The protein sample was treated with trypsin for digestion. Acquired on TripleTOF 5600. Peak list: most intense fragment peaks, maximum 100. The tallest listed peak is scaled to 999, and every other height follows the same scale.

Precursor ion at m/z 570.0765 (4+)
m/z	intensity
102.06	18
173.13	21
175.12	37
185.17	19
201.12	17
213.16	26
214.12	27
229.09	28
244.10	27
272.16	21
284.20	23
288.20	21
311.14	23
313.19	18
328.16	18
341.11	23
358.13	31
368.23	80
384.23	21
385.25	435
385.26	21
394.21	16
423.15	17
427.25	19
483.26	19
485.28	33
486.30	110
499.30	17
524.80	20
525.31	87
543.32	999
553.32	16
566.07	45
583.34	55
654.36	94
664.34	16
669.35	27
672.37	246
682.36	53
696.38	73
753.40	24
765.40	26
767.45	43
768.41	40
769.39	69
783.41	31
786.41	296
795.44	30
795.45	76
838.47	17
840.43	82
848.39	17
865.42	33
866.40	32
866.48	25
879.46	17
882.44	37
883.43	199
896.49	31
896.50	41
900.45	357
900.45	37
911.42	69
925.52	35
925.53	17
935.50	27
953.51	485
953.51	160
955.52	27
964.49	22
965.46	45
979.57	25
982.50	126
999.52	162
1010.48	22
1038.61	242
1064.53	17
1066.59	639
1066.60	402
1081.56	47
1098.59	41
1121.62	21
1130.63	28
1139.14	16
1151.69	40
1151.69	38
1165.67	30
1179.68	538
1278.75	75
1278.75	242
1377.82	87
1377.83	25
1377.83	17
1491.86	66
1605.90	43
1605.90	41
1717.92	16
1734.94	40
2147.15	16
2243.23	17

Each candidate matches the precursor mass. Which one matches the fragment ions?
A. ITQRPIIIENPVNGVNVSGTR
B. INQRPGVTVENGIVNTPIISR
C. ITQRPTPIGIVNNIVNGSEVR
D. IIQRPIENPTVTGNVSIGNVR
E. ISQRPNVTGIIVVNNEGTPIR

E, ISQRPNVTGIIVVNNEGTPIR. Compare the matched b and y ions: 2 for A, 2 for B, 2 for C, 2 for D and 24 for E.

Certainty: fairly confident
Peak annotations:
immonium E	102.06
a2+	173.13
y1+	175.12
internal-IV-CO	185.17
b2+	201.12
internal-IV	213.16
internal-NV	214.12
internal-NN	229.09
internal-NE	244.10
y5++	272.16
internal-GII	284.20
y2+	288.20
internal-VVN	313.19
internal-VNN	328.16
internal-NNE	358.13
y3-NH3+	368.23
y3+	385.26
b4+	485.28
y4+	486.30
b10-H2O++	524.80
y5+	543.32
y6-H2O+	654.36
y6+	672.37
b6+	696.38
a7+	767.45
y7-NH3+	769.39
y7+	786.41
b7+	795.44
b8-NH3+	879.46
y8-H2O+	882.44
y8-NH3+	883.43
b8+	896.49
y8+	900.45
a9+	925.52
b9-H2O+	935.50
b9+	953.51
y9-NH3+	982.50
y9+	999.52
a10+	1038.61
b10+	1066.60
y10-NH3+	1081.56
y10+	1098.59
precursor++	1139.14
a11+	1151.69
b11+	1179.68
b12+	1278.75
b13+	1377.83
b14+	1491.86
b15+	1605.90
b16-NH3+	1717.92
b16+	1734.94
y20-NH3+	2147.15